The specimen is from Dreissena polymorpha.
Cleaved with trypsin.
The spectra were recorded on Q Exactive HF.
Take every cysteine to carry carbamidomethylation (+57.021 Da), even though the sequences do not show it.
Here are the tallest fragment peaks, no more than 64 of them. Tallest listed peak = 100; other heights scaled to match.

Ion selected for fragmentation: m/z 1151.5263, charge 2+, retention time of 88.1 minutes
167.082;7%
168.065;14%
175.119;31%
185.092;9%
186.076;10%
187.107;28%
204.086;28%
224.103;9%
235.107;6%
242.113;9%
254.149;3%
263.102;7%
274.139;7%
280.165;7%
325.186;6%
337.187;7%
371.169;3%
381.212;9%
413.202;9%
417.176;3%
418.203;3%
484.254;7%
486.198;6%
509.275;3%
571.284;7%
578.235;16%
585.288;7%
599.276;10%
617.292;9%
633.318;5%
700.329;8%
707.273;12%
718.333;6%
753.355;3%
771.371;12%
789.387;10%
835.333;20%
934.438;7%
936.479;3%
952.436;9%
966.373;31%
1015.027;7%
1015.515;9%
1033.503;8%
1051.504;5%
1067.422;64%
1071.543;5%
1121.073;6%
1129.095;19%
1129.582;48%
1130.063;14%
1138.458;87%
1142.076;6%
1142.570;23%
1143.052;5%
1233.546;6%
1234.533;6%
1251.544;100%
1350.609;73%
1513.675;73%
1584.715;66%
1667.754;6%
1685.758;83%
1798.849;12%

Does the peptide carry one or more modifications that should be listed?
No, nothing to report.

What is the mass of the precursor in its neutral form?
Neutral mass: 2301.038 Da; formula: (m/z − 1.00728) × 2.

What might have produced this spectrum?
DFGPSLTAYVLATMQECQDR (prob. 99%)

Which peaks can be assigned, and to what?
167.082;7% [int PS-H2O]
168.065;14% [?]
175.119;31% [y1]
185.092;9% [int PS]
186.076;10% [?]
187.107;28% [?]
204.086;28% [?]
224.103;9% [int GPS-H2O]
235.107;6% [a2]
242.113;9% [int GPS]
254.149;3% [?]
263.102;7% [b2]
274.139;7% [?]
280.165;7% [?]
325.186;6% [?]
337.187;7% [?]
371.169;3% [?]
381.212;9% [?]
413.202;9% [?]
417.176;3% [b4]
418.203;3% [y3]
484.254;7% [?]
486.198;6% [b5-H2O]
509.275;3% [?]
571.284;7% [?]
578.235;16% [y4]
585.288;7% [?]
599.276;10% [b6-H2O]
617.292;9% [b6]
633.318;5% [int PSLTAY]
700.329;8% [b7-H2O]
707.273;12% [y5]
718.333;6% [b7]
753.355;3% [?]
771.371;12% [b8-H2O]
789.387;10% [?]
835.333;20% [y6]
934.438;7% [?]
936.479;3% [?]
952.436;9% [b9]
966.373;31% [y7]
1015.027;7% [?]
1015.515;9% [?]
1033.503;8% [b10-H2O]
1051.504;5% [b10]
1067.422;64% [y8]
1071.543;5% [?]
1121.073;6% [?]
1129.095;19% [?]
1129.582;48% [?]
1130.063;14% [?]
1138.458;87% [y9]
1142.076;6% [?]
1142.570;23% [?]
1143.052;5% [?]
1233.546;6% [?]
1234.533;6% [?]
1251.544;100% [y10]
1350.609;73% [y11]
1513.675;73% [y12]
1584.715;66% [y13]
1667.754;6% [y14-H2O]
1685.758;83% [y14]
1798.849;12% [y15]

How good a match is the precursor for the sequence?
The computed m/z is 1151.5276; the error is therefore -1.1 ppm.

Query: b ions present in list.
b2, b4, b6, b7, b9 and b10.

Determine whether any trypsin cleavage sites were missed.
No site was missed.